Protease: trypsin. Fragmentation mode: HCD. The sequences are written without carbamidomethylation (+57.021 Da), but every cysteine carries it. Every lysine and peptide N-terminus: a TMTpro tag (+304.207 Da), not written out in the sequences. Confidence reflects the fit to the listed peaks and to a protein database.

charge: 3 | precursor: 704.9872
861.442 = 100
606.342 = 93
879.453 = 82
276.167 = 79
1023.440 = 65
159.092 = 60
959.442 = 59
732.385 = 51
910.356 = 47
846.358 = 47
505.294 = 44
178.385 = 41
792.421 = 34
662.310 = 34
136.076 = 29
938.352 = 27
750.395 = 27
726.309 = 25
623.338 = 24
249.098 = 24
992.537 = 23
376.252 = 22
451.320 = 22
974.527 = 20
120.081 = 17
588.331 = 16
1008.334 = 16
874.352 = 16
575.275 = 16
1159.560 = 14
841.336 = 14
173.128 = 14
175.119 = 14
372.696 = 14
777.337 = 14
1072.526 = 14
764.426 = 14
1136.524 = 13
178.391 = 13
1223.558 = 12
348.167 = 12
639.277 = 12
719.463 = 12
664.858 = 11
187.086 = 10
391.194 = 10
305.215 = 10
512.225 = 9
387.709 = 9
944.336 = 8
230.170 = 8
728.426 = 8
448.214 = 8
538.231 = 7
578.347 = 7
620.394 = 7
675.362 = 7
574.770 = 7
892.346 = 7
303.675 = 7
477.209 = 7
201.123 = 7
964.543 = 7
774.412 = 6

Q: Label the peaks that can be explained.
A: 175.12 [y1]; 276.17 [y2]; 391.19 [y3]; 538.23 [y4]; 639.28 [y5]; 726.31 [y6]; 841.34 [y7]; 1008.33 [y8]; 376.25 [b1]; 505.29 [b2]; 606.34 [b3]; 792.42 [b4]; 879.45 [b5]; 992.54 [b6]; 575.28 [y5-CH4SO]; 662.31 [y6-CH4SO]; 777.34 [y7-CH4SO]; 910.36 [y8-H3PO4]; 944.34 [y8-CH4SO]; 1023.44 [y9-H3PO4]; 512.23 [y9-H3PO4++]; 1136.52 [y10-H3PO4]; 1223.56 [y11-H3PO4]; 588.33 [b3-H2O]; 774.41 [b4-H2O]; 861.44 [b5-H2O]; 974.53 [b6-H2O]; 578.35 [a3]; 764.43 [a4]; 964.54 [a6]; 173.13 [internal SL-CO]; 201.12 [internal SL]; 159.09 [imm(W)]; 305.22 [tag ion]

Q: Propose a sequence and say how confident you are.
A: AETWSLLS(ph)DSTM(ox)DTR, probability 99%

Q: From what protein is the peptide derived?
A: Isoform 2 of Dysferlin (Dysf, Q9ESD7-2), residues 160 to 174 (other genes whose proteins hold it: 2).

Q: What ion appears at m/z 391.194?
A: m/z 391.194 is assigned as y3, that is, the last 3 residues (DTR), charge 1+.

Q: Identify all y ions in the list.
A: y1, y2, y3, y4, y5, y6, y7 and y8.

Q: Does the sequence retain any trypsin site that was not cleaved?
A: Count: 0.